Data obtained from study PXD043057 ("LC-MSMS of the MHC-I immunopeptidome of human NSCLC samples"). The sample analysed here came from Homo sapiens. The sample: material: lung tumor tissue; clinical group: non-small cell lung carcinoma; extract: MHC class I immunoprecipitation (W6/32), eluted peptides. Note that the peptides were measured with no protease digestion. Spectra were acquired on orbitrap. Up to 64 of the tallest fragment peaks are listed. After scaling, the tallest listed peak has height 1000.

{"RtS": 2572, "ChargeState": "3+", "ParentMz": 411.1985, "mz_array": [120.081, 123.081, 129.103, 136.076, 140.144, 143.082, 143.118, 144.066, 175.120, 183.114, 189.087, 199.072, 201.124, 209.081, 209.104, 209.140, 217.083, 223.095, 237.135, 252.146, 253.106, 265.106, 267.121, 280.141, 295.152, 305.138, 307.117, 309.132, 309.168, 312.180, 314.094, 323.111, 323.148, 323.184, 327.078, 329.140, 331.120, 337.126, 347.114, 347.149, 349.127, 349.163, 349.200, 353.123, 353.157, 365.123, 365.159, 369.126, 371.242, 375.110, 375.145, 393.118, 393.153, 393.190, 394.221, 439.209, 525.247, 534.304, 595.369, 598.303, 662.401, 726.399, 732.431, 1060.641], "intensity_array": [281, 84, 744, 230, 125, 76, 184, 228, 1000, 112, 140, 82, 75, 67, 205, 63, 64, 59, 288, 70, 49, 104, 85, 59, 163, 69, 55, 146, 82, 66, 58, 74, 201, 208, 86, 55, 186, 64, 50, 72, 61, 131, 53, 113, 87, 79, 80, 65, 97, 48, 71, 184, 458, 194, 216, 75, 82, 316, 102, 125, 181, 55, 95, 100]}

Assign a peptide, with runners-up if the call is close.
DTASMKYIM(+15.99)R (99%)

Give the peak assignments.
175.120 y1, 534.304 y4-CH4SO, 136.076 immonium Y, 662.401 y5-CH4SO, 309.132 b6-NH3 2+, 189.087 a2, 598.303 y4, 371.242 y3-CH4SO, 199.072 b2-H2O, 217.083 b2, 726.399 y5

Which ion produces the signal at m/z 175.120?
That's y1 at m/z 175.120, in other words the last residue (R), charge 1+.

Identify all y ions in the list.
y1, y4 and y5.

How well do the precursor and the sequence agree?
Using the theoretical m/z of 411.1985, one obtains an error of 0.0 ppm.

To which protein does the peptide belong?
Phospholipase B-like 1 (PLBD1, Q6P4A8), residues 446 to 455.